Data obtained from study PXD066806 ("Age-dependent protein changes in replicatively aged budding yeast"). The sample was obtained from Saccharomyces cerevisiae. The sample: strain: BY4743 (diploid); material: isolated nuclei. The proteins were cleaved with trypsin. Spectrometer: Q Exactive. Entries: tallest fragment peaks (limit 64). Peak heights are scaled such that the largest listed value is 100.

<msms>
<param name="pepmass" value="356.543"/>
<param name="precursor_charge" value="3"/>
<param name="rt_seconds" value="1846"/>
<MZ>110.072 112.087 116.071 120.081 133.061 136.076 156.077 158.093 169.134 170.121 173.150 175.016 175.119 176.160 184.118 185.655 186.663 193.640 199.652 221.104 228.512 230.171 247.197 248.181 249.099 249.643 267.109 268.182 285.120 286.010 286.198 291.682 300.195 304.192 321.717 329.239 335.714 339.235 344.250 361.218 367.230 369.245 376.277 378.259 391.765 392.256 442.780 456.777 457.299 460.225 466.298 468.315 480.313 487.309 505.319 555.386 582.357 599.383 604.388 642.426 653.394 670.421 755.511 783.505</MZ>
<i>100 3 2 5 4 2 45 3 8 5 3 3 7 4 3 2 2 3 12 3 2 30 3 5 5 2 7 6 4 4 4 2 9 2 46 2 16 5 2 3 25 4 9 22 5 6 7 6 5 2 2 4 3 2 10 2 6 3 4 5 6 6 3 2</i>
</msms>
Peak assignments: [(156.077, "y1"), (285.120, "y2"), (193.640, "b1²⁺"), (599.383, "b3"), (300.195, "b3²⁺"), (670.421, "b4"), (335.714, "b4²⁺"), (783.505, "b5"), (392.256, "b5²⁺"), (456.777, "b6²⁺"), (267.109, "y2-H2O"), (468.315, "b2-NH3"), (582.357, "b3-NH3"), (291.682, "b3-NH3²⁺"), (653.394, "b4-NH3"), (642.426, "a4"), (755.511, "a5"), (110.072, "imm. H"), (112.087, "imm. R-NH3"), (230.171, "tag ion")]
Peptide call: [TMT6plex]-RVNAIEH
Reliability: good, 95%
Modified residues: a TMT 6/10/11-plex tag on the N-terminus
Calculated mass: 1066.6086 Da
Cleavages seen: 5 of 6
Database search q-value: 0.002
Protein match: V-type proton ATPase subunit D (VMA8, P32610)
Neutral mass: 1066.607 Da
Specificity: one end was not made by the enzyme
Stretches of unproven order: V2-N3